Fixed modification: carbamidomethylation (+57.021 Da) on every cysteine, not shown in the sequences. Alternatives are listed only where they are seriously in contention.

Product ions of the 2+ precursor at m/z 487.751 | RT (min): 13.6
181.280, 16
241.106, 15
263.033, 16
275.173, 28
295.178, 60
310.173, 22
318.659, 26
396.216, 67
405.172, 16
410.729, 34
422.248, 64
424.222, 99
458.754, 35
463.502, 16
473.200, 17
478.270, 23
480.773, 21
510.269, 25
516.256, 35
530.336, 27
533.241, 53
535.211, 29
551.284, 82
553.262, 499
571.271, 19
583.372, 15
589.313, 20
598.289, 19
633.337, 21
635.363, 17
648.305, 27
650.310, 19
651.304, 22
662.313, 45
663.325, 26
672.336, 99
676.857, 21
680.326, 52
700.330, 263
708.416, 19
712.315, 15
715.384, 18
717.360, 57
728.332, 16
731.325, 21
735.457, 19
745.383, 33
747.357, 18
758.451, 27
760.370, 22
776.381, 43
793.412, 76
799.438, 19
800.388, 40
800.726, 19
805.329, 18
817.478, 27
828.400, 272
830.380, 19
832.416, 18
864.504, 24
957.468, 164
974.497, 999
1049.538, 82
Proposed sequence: not identified
Measured neutral mass: 973.487 Da

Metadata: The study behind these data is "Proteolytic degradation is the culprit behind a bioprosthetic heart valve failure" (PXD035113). The sample is from Homo sapiens. Digestion was done with trypsin. Instrument = maXis.